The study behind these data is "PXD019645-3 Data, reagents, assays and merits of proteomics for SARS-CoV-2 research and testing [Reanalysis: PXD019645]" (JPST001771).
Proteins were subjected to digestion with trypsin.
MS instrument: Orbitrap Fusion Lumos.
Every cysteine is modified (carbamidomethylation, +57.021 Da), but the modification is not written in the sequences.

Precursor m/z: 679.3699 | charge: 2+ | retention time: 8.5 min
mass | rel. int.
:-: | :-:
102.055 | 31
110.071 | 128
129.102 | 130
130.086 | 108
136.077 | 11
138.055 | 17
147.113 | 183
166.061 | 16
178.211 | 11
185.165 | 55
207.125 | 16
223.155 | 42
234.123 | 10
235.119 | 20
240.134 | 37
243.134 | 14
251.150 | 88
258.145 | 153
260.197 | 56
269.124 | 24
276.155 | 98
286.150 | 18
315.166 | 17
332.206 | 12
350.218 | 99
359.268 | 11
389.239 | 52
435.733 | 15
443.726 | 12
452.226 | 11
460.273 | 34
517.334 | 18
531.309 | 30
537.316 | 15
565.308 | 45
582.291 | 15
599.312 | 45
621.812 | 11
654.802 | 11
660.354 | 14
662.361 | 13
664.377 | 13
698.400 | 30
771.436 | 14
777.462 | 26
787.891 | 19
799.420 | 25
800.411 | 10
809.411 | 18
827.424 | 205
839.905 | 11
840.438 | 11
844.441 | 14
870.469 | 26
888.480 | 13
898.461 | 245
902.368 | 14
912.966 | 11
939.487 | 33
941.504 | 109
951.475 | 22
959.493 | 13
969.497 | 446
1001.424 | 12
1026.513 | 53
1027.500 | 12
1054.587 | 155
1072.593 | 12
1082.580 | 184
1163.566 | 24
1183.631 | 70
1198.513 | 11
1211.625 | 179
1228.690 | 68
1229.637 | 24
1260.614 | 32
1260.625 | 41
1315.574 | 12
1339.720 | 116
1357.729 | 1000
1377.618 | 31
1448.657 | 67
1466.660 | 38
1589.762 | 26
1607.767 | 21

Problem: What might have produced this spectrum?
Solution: ERLAEVEAALEK
Confidence: confident

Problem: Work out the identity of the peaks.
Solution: y1 = 147.113; y2 = 276.155; y3 = 389.239; y4 = 460.273; y5 = 531.309; y6 = 660.354; y10 = 1072.593; y11 = 1228.690; b2 = 286.150; b5 = 599.312; b7 = 827.424; b8 = 898.461; b9 = 969.497; b10 = 1082.580; b11 = 1211.625; y1-H2O = 129.102; y1-NH3 = 130.086; y2-H2O = 258.145; y8-H2O(2+) = 435.733; b2-NH3 = 269.124; b5-NH3 = 582.291; b7-H2O = 809.411; a1 = 102.055; a8 = 870.469; a9 = 941.504; a10 = 1054.587; a11 = 1183.631; precursor = 1357.729; LE internal = 243.134

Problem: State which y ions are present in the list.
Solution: y1, y2, y3, y4, y5, y6, y10 and y11.

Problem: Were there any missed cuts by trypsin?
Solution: The chain stayed uncut after R2, which makes 1.

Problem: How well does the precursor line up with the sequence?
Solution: Referenced to the computed m/z of 679.3697, the error is +0.3 ppm.